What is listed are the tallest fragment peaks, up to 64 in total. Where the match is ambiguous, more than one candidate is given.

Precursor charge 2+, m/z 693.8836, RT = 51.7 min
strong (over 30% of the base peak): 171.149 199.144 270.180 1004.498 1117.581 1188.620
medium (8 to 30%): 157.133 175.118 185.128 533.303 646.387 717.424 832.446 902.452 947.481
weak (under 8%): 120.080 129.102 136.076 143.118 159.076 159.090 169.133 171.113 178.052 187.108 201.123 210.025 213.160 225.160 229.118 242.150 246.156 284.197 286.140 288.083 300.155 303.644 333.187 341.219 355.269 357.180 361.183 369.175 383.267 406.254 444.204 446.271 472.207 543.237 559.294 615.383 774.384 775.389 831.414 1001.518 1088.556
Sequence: VVALGDDALSLSAR (confidence 0.99)
Formula: C59H103N17O21; Theoretical neutral mass: 1385.7514 Da; Error: +0.9 ppm; Intensity explained: 89%; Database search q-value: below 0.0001; From protein: Amidohydrolase (RAM_43115, A0A9R0P6E6); Order taken from the database: none
Ions assigned: 143.118 = int. VA-CO | 157.133 = int. AL-CO | 159.076 = int. SA | 171.113 = int. VA | 171.149 = a_2+ | 175.118 = y_1+ | 185.128 = int. AL | 199.144 = b_2+ | 201.123 = int. LS | 242.150 = int. ALG | 246.156 = y_2+ | 270.180 = b_3+ | 284.197 = int. VAL | 286.140 = int. LGD | 288.083 = int. GDD | 300.155 = int. DAL | 333.187 = y_3+ | 341.219 = int. VALG | 355.269 = a_4+ | 383.267 = b_4+ | 446.271 = y_4+ | 533.303 = y_5+ | 559.294 = y_11++ | 646.387 = y_6+ | 717.424 = y_7+ | 832.446 = y_8+ | 947.481 = y_9+ | 1004.498 = y_10+ | 1117.581 = y_11+ | 1188.620 = y_12+

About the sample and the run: The sample was taken from Amycolatopsis mediterranei S699. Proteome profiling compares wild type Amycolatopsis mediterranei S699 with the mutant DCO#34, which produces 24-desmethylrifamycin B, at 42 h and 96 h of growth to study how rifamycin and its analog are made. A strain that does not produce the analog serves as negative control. Sample details: material: cells. The digestion used trypsin. The instrument in this experiment was Q Exactive.